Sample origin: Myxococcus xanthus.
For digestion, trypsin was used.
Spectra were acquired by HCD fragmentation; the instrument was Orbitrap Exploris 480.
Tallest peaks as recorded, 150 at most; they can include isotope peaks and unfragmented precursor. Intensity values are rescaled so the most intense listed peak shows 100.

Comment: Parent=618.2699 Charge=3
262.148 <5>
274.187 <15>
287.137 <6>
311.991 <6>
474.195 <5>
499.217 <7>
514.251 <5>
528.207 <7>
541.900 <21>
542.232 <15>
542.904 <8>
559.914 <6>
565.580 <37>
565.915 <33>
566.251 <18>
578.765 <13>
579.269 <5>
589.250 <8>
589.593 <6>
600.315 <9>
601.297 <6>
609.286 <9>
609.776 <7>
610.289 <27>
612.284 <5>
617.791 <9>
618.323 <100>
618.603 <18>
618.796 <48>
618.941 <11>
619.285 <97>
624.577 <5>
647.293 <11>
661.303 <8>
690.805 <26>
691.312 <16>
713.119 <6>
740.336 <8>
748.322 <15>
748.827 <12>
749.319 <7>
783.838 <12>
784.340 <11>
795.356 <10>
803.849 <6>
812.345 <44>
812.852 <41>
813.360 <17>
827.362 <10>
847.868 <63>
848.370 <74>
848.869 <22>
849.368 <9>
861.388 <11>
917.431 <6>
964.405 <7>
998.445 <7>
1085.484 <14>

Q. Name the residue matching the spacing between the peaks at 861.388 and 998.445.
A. They sit 137.057 apart, and that matches histidine (H) (residue mass 137.059).

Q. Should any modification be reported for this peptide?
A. Modifications to report: none.

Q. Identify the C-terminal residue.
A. Arginine, symbol R.

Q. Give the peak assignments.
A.
661.303,y5
861.388,y7 +AE
998.445,y8 +H
1085.484,y9 +S
578.765,y10++ +A
647.293,y11++ +H
690.805,y12++ +S
748.322,y13++ +D
783.838,y14++ +A
812.345,y15++ +G
541.900,y15+++
847.868,y16++ +A
565.580,y16+++
287.137,b4
803.849,y15-NH3++
542.232,y15+++ isotope
565.915,y16+++ isotope
566.251,y16+++ 2nd isotope
579.269,y10++ isotope
691.312,y12++ isotope
748.827,y13++ isotope
784.340,y14++ isotope
812.852,y15++ isotope
813.360,y15++ 2nd isotope
848.370,y16++ isotope
848.869,y16++ 2nd isotope
849.368,y16++ 3rd isotope

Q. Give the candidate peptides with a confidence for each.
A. SAAGADSHASHAEHEGYR (99%)